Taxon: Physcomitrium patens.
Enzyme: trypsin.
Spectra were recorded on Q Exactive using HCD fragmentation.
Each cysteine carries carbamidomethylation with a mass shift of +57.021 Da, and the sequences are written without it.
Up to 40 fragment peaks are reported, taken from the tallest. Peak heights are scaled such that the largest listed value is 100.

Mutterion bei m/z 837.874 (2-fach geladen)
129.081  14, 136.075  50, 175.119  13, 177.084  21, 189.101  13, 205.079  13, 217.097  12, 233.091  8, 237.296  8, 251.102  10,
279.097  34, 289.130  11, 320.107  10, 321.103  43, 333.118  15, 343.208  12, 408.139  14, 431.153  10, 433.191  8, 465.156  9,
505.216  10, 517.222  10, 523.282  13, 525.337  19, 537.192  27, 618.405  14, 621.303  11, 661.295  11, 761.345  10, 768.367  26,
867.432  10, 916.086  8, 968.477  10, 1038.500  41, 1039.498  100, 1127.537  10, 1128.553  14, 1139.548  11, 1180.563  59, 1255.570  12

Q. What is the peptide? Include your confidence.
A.
1. YDESPDTVFYDAPR	high, 90%

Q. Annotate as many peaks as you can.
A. 136.075 imm(Y), 175.119 y(1), 251.102 a(2), 279.097 b(2), 343.208 y(3), 408.139 b(3), 621.303 y(5), 768.367 y(6), 867.432 y(7), 968.477 y(8), 1180.563 y(10)

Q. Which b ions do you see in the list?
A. b2 and b3.

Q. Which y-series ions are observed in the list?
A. y1, y3, y5, y6, y7, y8 and y10.